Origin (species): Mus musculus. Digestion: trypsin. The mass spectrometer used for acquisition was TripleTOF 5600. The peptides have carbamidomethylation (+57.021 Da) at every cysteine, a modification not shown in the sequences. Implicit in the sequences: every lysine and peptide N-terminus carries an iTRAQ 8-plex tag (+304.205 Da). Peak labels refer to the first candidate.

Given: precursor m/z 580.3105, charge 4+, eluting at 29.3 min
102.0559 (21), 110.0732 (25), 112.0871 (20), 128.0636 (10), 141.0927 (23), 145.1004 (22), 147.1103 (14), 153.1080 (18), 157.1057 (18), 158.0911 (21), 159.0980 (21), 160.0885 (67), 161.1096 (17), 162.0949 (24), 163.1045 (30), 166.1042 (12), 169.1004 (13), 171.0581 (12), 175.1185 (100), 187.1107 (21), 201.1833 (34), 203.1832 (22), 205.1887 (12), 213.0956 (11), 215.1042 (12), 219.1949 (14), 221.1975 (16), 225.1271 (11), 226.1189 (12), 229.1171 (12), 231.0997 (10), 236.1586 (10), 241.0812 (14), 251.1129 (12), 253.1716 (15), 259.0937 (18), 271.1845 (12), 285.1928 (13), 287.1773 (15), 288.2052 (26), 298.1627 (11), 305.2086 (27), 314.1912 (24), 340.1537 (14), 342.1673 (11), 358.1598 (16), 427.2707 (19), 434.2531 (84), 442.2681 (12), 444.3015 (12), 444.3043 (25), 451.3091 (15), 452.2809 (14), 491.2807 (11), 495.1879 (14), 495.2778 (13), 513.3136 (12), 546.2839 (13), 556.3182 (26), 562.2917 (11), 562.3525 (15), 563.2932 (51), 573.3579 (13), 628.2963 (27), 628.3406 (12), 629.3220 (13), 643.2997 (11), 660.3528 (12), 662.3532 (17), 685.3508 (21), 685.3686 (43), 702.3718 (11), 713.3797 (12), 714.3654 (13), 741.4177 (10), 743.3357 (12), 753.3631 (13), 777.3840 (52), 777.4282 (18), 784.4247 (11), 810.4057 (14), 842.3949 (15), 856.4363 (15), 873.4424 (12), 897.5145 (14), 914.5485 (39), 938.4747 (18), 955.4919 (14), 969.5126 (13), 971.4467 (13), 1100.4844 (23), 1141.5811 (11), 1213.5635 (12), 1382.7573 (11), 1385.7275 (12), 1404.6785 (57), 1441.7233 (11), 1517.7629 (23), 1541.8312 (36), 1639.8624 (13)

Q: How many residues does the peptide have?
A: It contains 16 residues.

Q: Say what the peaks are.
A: 102.0559: imm E, 112.0871: imm R-NH3, 157.1057: y1-H2O, 158.0911: y1-NH3, 175.1185: y1, 287.1773: y4(2+), 305.2086: tag ion, 314.1912: y2-NH3, 358.1598: EDL internal, 427.2707: y3-NH3, 434.2531: b1, 444.3043: y3, 556.3182: y4-NH3, 563.2932: b2, 573.3579: y4, 662.3532: b3, 685.3686: y5-NH3, 713.3797: y11-NH3(2+), 777.3840: b4, 784.4247: y6-NH3, 873.4424: b12(2+), 897.5145: y7-NH3, 914.5485: y7, 1141.5811: y9-NH3, 1404.6785: b9, 1517.7629: b10, 1541.8312: y12, 1639.8624: y13-NH3

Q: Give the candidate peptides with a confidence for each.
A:
  EEVDVQREDLVEEIRR - 0.99

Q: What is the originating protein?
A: Histidine--tRNA ligase, cytoplasmic (Hars1, Q8C2D1), residues 485 to 500.

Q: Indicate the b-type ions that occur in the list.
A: b1, b2, b3, b4, b9, b10 and b12.

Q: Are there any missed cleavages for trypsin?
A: 2, located after R7 and R15.

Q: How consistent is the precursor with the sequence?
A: The theoretical m/z is 580.3118, which gives an error of -2.2 ppm.